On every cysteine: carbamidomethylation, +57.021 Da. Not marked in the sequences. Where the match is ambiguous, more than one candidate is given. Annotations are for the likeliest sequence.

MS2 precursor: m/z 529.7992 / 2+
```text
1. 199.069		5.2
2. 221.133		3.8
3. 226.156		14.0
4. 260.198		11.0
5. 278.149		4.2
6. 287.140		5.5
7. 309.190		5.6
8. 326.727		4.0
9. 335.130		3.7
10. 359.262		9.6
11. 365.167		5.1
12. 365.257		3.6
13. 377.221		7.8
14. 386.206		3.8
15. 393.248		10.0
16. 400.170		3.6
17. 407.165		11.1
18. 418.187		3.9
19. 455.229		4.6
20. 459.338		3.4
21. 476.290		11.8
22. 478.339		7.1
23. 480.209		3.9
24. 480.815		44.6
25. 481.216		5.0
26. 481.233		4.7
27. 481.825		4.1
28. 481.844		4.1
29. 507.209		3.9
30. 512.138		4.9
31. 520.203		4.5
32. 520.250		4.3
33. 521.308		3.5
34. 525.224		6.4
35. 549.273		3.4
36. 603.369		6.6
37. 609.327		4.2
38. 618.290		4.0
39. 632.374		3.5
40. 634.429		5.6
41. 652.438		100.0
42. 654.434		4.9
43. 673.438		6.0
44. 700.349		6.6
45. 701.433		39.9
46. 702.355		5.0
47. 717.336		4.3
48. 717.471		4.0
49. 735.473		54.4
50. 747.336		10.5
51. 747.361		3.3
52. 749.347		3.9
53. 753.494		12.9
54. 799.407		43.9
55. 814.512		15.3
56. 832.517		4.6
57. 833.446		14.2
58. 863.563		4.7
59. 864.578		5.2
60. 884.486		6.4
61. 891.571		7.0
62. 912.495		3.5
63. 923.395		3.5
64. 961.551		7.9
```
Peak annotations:
b2: 226.16
y2: 260.20
b3-98: 309.19
y6^2: 326.73
y3: 359.26
int. PPVV: 393.25
b3: 407.17
p-98^2: 480.82
y6: 652.44
b6: 700.35
b7-98: 701.43
y7-98: 735.47
b7: 799.41
b8-98: 814.51
y7: 833.45
y8-98: 863.56
b8: 912.50
y8: 961.55
Peptide call: PKT(+79.97)PPVVIK
How sure: 0.99
Elemental formula: C47H84N11O14P
Theoretical neutral mass: 1057.5937 Da
Mass error: -9.3 ppm
Intensity explained: 63%
Bond coverage: 6 of 8
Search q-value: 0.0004
Precursor neutral mass: 1057.584 Da
Order not fixed by the main ion series: P4-V6

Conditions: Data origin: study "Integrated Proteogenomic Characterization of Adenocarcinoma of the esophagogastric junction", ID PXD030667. The sample material stems from Homo sapiens. Protease for the digest: trypsin. The measurements were made on autoflex.